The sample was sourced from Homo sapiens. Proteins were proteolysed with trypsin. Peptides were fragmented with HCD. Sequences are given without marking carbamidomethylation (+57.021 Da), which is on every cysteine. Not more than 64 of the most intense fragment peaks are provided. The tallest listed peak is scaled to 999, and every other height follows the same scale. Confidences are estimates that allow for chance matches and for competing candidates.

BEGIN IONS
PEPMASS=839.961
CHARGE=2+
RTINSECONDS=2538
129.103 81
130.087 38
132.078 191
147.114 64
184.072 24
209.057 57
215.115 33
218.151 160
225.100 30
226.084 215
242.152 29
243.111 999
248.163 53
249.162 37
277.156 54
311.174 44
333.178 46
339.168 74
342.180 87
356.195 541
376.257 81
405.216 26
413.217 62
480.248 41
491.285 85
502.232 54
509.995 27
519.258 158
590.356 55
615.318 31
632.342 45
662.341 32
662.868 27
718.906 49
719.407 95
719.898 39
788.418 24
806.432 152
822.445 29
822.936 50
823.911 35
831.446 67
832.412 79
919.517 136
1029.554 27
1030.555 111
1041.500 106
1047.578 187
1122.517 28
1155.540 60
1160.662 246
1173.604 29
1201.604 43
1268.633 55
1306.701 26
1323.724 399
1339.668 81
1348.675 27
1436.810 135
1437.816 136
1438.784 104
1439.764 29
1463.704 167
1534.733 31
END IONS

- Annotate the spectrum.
  129.103 y1-H2O; 130.087 y1-NH3; 147.114 y1; 215.115 a2; 225.100 b2-H2O; 226.084 b2-NH3; 242.152 QI internal; 243.111 b2; 248.163 y2; 249.162 IY-CO internal; 277.156 IY internal; 339.168 b3-NH3; 356.195 b3; 376.257 y3; 405.216 QIY internal; 491.285 y4; 502.232 b4-NH3; 519.258 b4; 590.356 y5; 615.318 b5-NH3; 632.342 b5; 718.906 y12^2+; 719.407 y6; 788.418 y7-H2O; 806.432 y7; 831.446 precursor-NH3^2+; 919.517 y8; 1029.554 y9-H2O; 1030.555 y9-NH3; 1047.578 y9; 1160.662 y10; 1306.701 y11-NH3; 1323.724 y11; 1436.810 y12; 1437.816 y12 M+1

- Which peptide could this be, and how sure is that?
  - NQIYIQLSEVDKTK [near certain, 99%]

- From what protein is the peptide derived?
  Melanoma inhibitory activity protein 2 (MIA2, Q96PC5), residues 942 to 955 (other genes whose proteins hold it: 1).